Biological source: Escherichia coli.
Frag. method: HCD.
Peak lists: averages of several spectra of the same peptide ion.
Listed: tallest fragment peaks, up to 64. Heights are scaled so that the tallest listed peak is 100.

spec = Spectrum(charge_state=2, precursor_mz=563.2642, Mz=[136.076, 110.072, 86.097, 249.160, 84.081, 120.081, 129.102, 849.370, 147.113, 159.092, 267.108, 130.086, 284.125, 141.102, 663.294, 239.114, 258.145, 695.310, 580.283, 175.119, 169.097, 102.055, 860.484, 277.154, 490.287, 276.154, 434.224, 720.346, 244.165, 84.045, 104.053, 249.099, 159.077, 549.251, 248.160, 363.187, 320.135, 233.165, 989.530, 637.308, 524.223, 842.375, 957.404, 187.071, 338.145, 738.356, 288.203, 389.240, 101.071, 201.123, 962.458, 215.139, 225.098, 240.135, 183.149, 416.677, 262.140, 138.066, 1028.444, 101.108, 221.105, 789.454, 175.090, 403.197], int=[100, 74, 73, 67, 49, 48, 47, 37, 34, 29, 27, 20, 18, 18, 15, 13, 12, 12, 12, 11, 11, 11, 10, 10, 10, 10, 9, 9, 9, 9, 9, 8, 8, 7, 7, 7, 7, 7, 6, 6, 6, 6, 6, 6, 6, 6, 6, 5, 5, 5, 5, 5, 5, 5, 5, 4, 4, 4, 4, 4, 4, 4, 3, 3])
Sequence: YLWNDATDK
Posterior probability: 99%
Mods: none
Chemical formula: C51H72N12O17
Calculated mass: 1124.5138 Da
Bond coverage: 8 of 8
Protein: MltA-interacting protein (mipA, P0A908)
Taxon: Escherichia coli
Fragment ions:
* 84.081 = immonium K-NH3
* 86.097 = immonium L/I
* 101.108 = immonium K
* 129.102 = y(1)-H2O
* 130.086 = y(1)-NH3
* 136.076 = immonium Y
* 147.113 = y(1)
* 159.077 = internal DA-CO
* 159.092 = immonium W
* 187.071 = internal DA
* 249.160 = a(2)
* 262.140 = y(2)
* 277.154 = b(2)
* 363.187 = y(3)
* 416.677 = y(7)-NH3++
* 434.224 = y(4)
* 549.251 = y(5)
* 663.294 = y(6)
* 849.370 = y(7)
* 962.458 = y(8)